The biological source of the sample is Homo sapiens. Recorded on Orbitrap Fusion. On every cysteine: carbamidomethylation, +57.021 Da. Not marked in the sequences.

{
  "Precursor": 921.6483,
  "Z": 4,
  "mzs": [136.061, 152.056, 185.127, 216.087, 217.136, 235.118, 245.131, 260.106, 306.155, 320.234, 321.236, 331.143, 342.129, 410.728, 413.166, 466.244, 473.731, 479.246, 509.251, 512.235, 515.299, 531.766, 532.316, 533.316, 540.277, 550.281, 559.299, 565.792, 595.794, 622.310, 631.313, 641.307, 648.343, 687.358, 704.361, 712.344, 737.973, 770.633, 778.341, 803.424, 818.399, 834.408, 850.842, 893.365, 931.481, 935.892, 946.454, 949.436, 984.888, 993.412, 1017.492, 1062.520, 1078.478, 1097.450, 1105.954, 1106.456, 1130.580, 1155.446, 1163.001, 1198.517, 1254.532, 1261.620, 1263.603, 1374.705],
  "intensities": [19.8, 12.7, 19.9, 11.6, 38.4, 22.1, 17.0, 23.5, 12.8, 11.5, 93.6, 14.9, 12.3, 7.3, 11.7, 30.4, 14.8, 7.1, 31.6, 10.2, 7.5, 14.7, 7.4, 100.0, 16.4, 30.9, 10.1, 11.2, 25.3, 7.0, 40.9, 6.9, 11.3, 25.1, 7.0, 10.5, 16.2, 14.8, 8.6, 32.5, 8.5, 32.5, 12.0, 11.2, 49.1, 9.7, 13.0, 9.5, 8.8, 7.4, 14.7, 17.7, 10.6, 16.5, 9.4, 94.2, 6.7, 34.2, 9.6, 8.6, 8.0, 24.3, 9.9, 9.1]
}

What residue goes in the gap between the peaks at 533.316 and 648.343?
Difference 115.027, in line with aspartate (D) (residue mass 115.027).

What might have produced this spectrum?
MLPHAPGVQMQAIPEDAVHEDS(+79.97)GDEDGEDPDK(+8.01)R(+10.01) [0.99]

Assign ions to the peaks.
185.127 [y1], 217.136 [a2], 235.118 [int. PH], 245.131 [b2], 260.106 [int. QM], 306.155 [int. PHA], 321.236 [y2], 331.143 [int. MQA], 342.129 [int. PED], 413.166 [int. PEDA], 466.244 [b9++], 479.246 [b4], 512.235 [int. PEDAV], 515.299 [y4-H2O], 531.766 [b10++], 533.316 [y4], 550.281 [b5], 559.299 [int. PHAPGV], 595.794 [b11++], 622.310 [b12-H2O++], 631.313 [b12++], 641.307 [int. PGVQMQ], 648.343 [y5], 704.361 [b7], 770.633 [y20+++], 803.424 [b8], 834.408 [y7], 850.842 [y15-H3PO4++], 931.481 [b9], 935.892 [y17-H3PO4++], 949.436 [y8], 984.888 [y17++], 993.412 [y18-H3PO4++], 1062.520 [b10], 1078.478 [y9], 1106.456 [y20-H3PO4++], 1155.446 [y20++], 1163.001 [y21-H3PO4++], 1198.517 [y22-H3PO4++], 1261.620 [b12], 1374.705 [b13]

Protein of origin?
Histone deacetylase 2 (HDAC2, Q92769), residues 373 to 405.

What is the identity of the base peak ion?
That's y4 at m/z 533.316, in other words the last 4 residues (PDKR), charge 1+.

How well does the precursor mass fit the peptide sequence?
The computed m/z is 921.6491; the error is therefore -0.8 ppm.